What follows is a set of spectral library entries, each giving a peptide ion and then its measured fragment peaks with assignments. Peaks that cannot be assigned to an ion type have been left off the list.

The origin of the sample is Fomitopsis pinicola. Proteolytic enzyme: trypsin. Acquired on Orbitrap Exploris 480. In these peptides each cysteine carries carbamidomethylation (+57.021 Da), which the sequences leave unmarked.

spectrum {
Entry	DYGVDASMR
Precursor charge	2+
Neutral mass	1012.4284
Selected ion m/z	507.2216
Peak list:
m_z 136.0756 h 0.50 id imm. Y; m_z 158.0928 h 0.14 id y1-NH3; m_z 175.1193 h 0.37 id y1; m_z 251.1028 h 1.00 id a2; m_z 279.0984 h 0.16 id b2; m_z 336.1198 h 0.21 id b3; m_z 464.2294 h 0.30 id y4; m_z 579.2544 h 0.46 id y5;
m_z 735.3455 h 0.74 id y7
}
How sure: 99%

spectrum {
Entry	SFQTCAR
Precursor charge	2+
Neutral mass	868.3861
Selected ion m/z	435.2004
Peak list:
m_z 120.0807 h 0.15 id imm. F; m_z 158.0926 h 0.08 id y1-NH3; m_z 175.1190 h 1.00 id y1; m_z 207.1126 h 0.62 id a2; m_z 235.1079 h 0.06 id b2; m_z 246.1565 h 0.08 id y2; m_z 309.1454 h 0.07 id y5-H2O++; m_z 406.1869 h 0.07 id y3;
m_z 507.2336 h 0.27 id y4; m_z 635.2941 h 0.36 id y5
}
How sure: 98%

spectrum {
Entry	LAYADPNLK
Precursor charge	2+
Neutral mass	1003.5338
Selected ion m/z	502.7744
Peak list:
m_z 129.1026 h 0.11 id y1-H2O; m_z 136.0757 h 0.92 id imm. Y; m_z 147.1130 h 0.10 id y1; m_z 157.1336 h 0.66 id a2; m_z 185.1290 h 0.39 id b2; m_z 260.1973 h 0.10 id y2; m_z 325.1876 h 0.10 id internal PNL; m_z 327.1306 h 0.06 id internal DPN;
m_z 374.2402 h 0.09 id y3; m_z 454.2690 h 0.07 id y4-NH3; m_z 471.2929 h 1.00 id y4; m_z 586.3220 h 0.20 id y5; m_z 657.3578 h 0.29 id y6; m_z 820.4185 h 0.41 id y7; m_z 891.4515 h 0.20 id y8
}
How sure: 99%

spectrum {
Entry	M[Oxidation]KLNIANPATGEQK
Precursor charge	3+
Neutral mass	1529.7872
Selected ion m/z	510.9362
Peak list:
m_z 129.1024 h 0.70 id y1-H2O; m_z 130.0858 h 0.17 id y1-NH3; m_z 147.1133 h 0.49 id y1; m_z 230.1136 h 0.22 id internal ATG; m_z 259.1081 h 0.24 id b2-NH3; m_z 356.6822 h 0.16 id y7-H2O++; m_z 365.6898 h 0.37 id y7++; m_z 461.2393 h 0.22 id y4;
m_z 503.2658 h 0.36 id b4; m_z 562.2873 h 0.59 id y5; m_z 616.3466 h 0.43 id b5; m_z 628.3331 h 0.32 id y12++; m_z 633.3195 h 0.21 id y6; m_z 687.3851 h 0.25 id b6; m_z 712.3516 h 0.18 id y7-H2O; m_z 730.3740 h 1.00 id y7
}
How sure: 99%

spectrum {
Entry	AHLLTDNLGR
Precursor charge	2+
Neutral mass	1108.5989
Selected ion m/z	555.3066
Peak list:
m_z 175.1183 h 0.21 id y1; m_z 181.1089 h 0.21 id a2; m_z 209.1030 h 1.00 id b2; m_z 322.1870 h 0.34 id b3; m_z 459.2667 h 0.18 id y4; m_z 519.7870 h 0.13 id y9++; m_z 675.3401 h 0.27 id y6; m_z 788.4260 h 0.56 id y7;
m_z 901.5090 h 0.74 id y8
}
How sure: 99%

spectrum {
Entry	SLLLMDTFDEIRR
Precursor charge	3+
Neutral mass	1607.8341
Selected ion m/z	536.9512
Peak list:
m_z 120.0806 h 0.60 id imm. F; m_z 173.1282 h 1.00 id a2; m_z 175.1187 h 0.26 id y1; m_z 199.1802 h 0.20 id internal LL-CO; m_z 201.1229 h 0.47 id b2; m_z 227.1758 h 0.10 id internal LL; m_z 287.1773 h 0.10 id y4++; m_z 314.2056 h 0.10 id b3;
m_z 418.2213 h 0.04 id y6++; m_z 468.7477 h 0.41 id y7++; m_z 526.2610 h 0.12 id y8++; m_z 573.3412 h 0.06 id y4; m_z 591.7812 h 0.43 id y9++; m_z 648.3238 h 0.60 id y10++; m_z 671.3447 h 0.07 id y5-NH3; m_z 704.8657 h 0.55 id y11++;
m_z 818.4112 h 0.04 id y6-NH3; m_z 919.4631 h 0.05 id y7-NH3
}
How sure: 99%